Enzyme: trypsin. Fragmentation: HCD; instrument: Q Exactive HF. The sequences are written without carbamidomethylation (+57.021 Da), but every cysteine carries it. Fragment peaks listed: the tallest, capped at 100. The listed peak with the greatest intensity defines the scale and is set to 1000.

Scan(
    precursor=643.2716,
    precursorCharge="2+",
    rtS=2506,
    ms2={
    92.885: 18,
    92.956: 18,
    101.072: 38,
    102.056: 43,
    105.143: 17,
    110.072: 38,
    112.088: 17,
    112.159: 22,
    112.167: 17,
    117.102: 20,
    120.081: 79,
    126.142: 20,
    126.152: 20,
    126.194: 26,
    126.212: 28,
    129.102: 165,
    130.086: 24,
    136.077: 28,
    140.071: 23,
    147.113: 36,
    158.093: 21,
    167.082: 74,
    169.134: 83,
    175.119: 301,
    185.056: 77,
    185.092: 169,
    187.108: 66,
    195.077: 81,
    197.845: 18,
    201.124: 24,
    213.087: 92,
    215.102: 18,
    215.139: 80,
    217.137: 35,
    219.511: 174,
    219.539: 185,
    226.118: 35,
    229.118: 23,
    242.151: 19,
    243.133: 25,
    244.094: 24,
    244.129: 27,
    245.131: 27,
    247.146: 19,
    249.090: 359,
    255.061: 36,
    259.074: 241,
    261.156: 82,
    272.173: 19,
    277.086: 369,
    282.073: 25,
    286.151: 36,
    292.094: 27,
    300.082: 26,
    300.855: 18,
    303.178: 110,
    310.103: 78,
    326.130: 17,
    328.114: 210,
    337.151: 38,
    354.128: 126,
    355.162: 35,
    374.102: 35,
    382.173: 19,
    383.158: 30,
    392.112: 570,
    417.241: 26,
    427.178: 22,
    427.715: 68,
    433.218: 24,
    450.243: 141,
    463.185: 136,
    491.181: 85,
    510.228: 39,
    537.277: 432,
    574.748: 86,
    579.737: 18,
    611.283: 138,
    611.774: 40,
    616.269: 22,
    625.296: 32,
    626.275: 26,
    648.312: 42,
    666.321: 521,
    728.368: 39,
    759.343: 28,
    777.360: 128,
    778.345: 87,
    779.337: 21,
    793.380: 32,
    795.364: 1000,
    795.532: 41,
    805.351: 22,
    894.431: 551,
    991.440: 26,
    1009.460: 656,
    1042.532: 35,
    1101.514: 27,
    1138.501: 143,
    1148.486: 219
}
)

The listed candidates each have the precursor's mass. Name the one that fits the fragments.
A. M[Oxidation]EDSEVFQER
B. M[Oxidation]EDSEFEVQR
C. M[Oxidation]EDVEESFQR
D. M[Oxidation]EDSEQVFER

C.

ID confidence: 0.99
Fragment assignments: 101.072 Imm-Q; 102.056 Imm-E; 112.088 Imm-R-17; 120.081 Imm-F; 158.093 y(1)-17; 175.119 y(1); 187.108 internal DV-28; 201.124 internal VE-28; 213.087 b(2)-64; 215.102 internal DV; 229.118 internal VE; 249.090 a(2); 259.074 b(2)-18; 277.086 b(2); 286.151 y(2)-17; 303.178 y(2); 328.114 b(3)-64; 374.102 b(3)-18; 392.112 b(3); 433.218 y(3)-17; 450.243 y(3); 463.185 a(4); 491.181 b(4); 537.277 y(4); 648.312 y(5)-18; 666.321 y(5); 777.360 y(6)-18; 795.364 y(6); 894.431 y(7); 991.440 y(8)-18; 1009.460 y(8); 1138.501 y(9)